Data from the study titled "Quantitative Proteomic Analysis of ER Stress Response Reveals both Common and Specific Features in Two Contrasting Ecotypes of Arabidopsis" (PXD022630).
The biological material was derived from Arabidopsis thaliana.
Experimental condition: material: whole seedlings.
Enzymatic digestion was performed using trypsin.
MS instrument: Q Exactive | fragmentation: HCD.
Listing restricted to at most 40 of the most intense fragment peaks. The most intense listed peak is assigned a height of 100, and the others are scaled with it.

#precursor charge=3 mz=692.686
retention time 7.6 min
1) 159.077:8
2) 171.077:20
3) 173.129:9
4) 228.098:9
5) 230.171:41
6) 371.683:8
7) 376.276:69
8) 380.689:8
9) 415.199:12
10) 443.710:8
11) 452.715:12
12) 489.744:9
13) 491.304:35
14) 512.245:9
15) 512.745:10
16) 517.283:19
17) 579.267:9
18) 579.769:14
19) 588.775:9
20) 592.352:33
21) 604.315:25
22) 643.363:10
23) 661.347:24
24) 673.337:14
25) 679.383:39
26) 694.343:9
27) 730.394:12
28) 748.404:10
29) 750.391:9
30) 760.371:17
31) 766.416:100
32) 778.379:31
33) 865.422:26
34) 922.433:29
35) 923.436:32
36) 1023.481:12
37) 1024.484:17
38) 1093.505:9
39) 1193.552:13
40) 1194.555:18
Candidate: (+229.16)-ASESSSSGTSTVSSTDK(+229.16)
Confidence: 90%
Modifications: a TMT 6/10/11-plex tag on the N-terminus and a TMT 6/10/11-plex tag on K17
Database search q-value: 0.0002
Neutral mass: 2075.036 Da
Residues the ladder does not order: A1-E3, S7-G8, S10-V12
Fragment annotation: 376.276 y1, 491.304 y2, 592.352 y3, 679.383 y4, 766.416 y5, 517.283 b3, 604.315 b4, 778.379 b6, 922.433 b8, 1023.481 b9, 748.404 y5-H2O, 673.337 b5-H2O, 760.371 b6-H2O, 1193.552 b11-H2O, 750.391 a6, 159.077 int GT, 230.171 intact tag, 923.436 b8 M+1, 1194.555 b11-H2O M+1